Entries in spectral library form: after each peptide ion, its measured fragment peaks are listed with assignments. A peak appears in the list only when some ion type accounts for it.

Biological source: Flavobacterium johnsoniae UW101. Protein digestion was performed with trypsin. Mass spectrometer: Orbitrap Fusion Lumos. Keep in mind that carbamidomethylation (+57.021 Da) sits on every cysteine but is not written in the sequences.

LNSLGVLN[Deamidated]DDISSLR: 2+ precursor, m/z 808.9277
{173.128, 6%}[int. SL-CO] {175.118, 12%}[y1] {183.112, 7%}[int. SL-H2O] {200.139, 4%}[a2] {201.123, 5%}[int. SL] {202.081, 6%}[int. NS] {211.107, 5%}[b2-NH3] {213.158, 3%}[int. VL]
{228.133, 27%}[b2] {258.144, 9%}[int. SLG] {270.180, 7%}[int. LGV] {297.155, 30%}[b3-H2O] {298.139, 4%}[b3-NH3] {315.166, 33%}[b3] {357.212, 4%}[int. SLGV] {372.188, 5%}[int. NSLG]
{375.236, 5%}[y3] {411.223, 3%}[b4-NH3] {459.171, 3%}[int. LN[Deamidated]DD] {462.267, 9%}[y4] {468.244, 6%}[b5-NH3] {566.330, 3%}[b6-H2O] {567.313, 8%}[b6-NH3] {575.350, 32%}[y5]
{690.377, 27%}[y6] {805.404, 42%}[y7] {902.423, 3%}[y8-H2O] {903.408, 6%}[y8-NH3] {920.431, 86%}[y8] {1015.510, 7%}[y9-H2O] {1016.487, 6%}[y9-NH3] {1033.516, 100%}[y9]
{1132.585, 19%}[y10] {1189.606, 88%}[y11] {1302.694, 14%}[y12] {1389.721, 13%}[y13]
Confidence: 98%

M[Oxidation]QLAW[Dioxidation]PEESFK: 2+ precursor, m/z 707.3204
{129.102, 60%}[y1-H2O] {130.086, 28%}[y1-NH3] {147.112, 70%}[y1] {212.102, 29%}[b2-CH4SO] {276.101, 61%}[b2] {294.181, 25%}[y2] {356.147, 35%}[int. PEE] {389.185, 50%}[b3]
{736.348, 100%}[y6] {937.395, 33%}[y7-NH3] {954.411, 22%}[y7] {1025.453, 73%}[y8] {1138.537, 35%}[y9]
Confidence: 90%